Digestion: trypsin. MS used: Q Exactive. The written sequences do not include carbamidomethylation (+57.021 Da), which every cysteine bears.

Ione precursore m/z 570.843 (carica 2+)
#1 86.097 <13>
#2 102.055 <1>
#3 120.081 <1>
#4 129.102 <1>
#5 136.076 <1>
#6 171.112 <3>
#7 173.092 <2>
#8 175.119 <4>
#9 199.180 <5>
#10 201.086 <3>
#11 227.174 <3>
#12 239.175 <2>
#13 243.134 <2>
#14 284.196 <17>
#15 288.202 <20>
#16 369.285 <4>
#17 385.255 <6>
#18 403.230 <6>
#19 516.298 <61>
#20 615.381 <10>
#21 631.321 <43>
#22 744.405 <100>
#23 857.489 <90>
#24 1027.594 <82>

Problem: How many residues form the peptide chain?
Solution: A total of 10 residues.

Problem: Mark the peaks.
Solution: y1 = 175.119, y2 = 288.202, y3 = 385.255, y4 = 516.298, y5 = 631.321, y6 = 744.405, y7 = 857.489, y9 = 1027.594, b2 = 171.112, b3 = 284.196, internal-LL-CO = 199.180, internal-LL = 227.174, Imm-L/I = 86.097

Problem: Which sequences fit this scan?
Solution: IGLLLDMPLR
Match probability: 0.99